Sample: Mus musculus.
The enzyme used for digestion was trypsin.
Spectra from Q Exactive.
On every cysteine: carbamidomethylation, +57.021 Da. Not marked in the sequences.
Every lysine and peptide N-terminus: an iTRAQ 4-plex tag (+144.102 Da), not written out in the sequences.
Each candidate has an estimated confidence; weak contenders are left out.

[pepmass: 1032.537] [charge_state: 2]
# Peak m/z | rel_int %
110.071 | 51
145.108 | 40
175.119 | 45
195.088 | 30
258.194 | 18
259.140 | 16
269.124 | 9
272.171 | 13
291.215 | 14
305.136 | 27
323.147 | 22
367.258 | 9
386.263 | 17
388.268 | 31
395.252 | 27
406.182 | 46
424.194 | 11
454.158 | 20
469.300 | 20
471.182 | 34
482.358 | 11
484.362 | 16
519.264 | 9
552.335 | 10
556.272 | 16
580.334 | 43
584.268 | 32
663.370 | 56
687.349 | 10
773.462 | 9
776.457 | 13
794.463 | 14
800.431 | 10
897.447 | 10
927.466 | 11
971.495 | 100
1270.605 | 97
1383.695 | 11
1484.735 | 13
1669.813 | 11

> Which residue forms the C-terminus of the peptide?
Arginine, symbol R.

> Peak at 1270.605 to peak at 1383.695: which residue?
The separation is 113.090, consistent with leucine or isoleucine (L/I) at residue mass 113.084.

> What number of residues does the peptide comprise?
17 residues in total.

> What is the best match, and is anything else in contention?
1. IHGQTIPSDGNIFTYTR: 0.99

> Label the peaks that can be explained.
{"immonium H": 110.071, "cleaved tag": 145.108, "y1": 175.119, "internal-HG": 195.088, "b1": 258.194, "y2-17": 259.140, "internal-HGQ": 323.147, "a2": 367.258, "b2": 395.252, "internal-HGQT": 424.194, "internal-PSDGN": 471.182, "a4": 552.335, "b4": 580.334, "internal-PSDGNI": 584.268, "b5-18": 663.370, "y5": 687.349, "b6-18": 776.457, "b6": 794.463, "y6": 800.431, "y7-17": 897.447, "y8": 971.495, "y11": 1270.605, "y12": 1383.695, "y13": 1484.735, "y15": 1669.813}